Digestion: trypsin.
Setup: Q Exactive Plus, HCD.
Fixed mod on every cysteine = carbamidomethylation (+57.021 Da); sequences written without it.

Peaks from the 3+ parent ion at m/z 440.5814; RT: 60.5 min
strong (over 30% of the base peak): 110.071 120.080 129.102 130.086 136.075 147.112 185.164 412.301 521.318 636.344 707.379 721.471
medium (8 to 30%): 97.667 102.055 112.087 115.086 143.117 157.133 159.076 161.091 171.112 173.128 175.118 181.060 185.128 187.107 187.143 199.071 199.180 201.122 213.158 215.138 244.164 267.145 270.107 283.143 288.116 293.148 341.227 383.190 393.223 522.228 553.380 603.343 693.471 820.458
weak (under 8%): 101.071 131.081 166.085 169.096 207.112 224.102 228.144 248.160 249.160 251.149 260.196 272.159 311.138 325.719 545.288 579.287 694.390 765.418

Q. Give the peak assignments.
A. imm F at 120.080, y1-18 at 129.102, a2 at 185.164, y1 at 147.112, y6 at 707.379, y5 at 636.344, y1-17 at 130.086, y4 at 521.318, internal ESA-18 at 270.107, b2 at 213.158, imm E at 102.055, internal ESA at 288.116, y7 at 820.458, imm R-17 at 112.087, y10-18^2 at 545.288, internal SAI at 272.159

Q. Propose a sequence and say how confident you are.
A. VLESAIAN(+0.98)ARFK
Assignment confidence: confident

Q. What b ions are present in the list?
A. b2.

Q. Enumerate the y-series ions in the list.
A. y1, y4, y5, y6 and y7.

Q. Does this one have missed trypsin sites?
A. Uncut after R10; total 1.